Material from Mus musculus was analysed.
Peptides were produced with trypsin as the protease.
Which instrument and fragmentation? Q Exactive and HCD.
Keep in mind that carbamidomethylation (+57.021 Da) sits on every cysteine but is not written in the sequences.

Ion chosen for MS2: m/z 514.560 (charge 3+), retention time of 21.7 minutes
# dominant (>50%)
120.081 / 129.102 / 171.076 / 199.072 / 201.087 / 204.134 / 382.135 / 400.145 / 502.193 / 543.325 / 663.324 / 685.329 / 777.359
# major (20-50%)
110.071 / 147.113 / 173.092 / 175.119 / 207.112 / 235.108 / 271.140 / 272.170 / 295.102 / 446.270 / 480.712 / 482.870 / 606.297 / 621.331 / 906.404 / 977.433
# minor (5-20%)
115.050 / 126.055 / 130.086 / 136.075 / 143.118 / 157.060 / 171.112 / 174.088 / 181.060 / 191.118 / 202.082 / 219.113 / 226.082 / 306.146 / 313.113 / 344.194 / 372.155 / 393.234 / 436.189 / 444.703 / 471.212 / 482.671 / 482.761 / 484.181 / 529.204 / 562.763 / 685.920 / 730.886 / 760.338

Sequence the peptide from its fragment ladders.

Neutral mass 1540.658 Da (precursor m/z 514.560, 3+).

The y series goes from the C-terminus, and its starting value is water plus a proton (19.018):
y1 147.113: +128.095 = K
y2 204.134: +57.021 = G
y? 446.270: +242.136 = possibly E + L/I, or K + N (order not shown)
y? 606.297: +160.027 = C(+57.02)
y? 663.324: +57.027 = G
y? 777.359: +114.035 = N
y? 906.404: +129.045 = E
y? 977.433: +71.029 = A
Gap from the last y ion to MH+: 564.23 = a stretch that the mass alone does not identify

So far the sequence reads {564.23}AENGC{242.136}GK, with masses in place of the unread parts.

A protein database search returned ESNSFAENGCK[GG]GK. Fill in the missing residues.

ESNSF accounts for the 564.23 gap (calc. 564.218).
K[GG] accounts for the 242.136 gap (calc. 242.138).
Whole peptide: calculated 1540.658 Da, measured 1540.658.

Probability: 0.99
Annotation:
663.324 y5
120.081 immonium F
129.102 y1-H2O
777.359 y6
204.134 y2
199.072 b2-H2O
201.087 internal AE
400.145 b4-H2O
173.092 internal AE-CO
446.270 y3
207.112 internal SF-CO
147.113 y1
906.404 y7
606.297 y4
235.108 internal SF
480.712 y8-NH3++
977.433 y8
202.082 internal SN
130.086 y1-NH3
444.703 y7-H2O++
313.113 b3-H2O
219.113 internal FA
174.088 internal SN-CO
562.763 y9++
760.338 y6-NH3
191.118 internal FA-CO
306.146 internal SFA